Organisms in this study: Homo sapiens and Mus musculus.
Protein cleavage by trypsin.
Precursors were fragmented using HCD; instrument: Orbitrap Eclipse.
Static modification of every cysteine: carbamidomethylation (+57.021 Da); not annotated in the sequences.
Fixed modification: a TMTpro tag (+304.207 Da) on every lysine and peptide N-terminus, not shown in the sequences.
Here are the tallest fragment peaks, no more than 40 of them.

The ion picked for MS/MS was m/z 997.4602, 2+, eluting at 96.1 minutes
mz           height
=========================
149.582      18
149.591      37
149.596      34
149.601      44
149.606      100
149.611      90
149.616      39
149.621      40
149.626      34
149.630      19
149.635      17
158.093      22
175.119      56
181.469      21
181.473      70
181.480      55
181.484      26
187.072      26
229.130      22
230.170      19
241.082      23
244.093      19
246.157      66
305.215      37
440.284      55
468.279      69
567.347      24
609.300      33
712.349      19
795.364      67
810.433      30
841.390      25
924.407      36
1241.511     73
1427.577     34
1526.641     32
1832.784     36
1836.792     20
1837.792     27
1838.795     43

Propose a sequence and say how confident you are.
YVGEGMEEGEFSEAR
ID confidence: 0.99
Alternative assignments: none close

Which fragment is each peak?
y11 1241.511; b1 468.279; y7 795.364; y2 246.157; y1 175.119; a1 440.284; cleaved tag 305.215; y8 924.407; y13 1427.577; y5 609.300; y14 1526.641; b5 810.433; b2 567.347; y1-17 158.093; y2-17 229.130; internal-GEG 244.093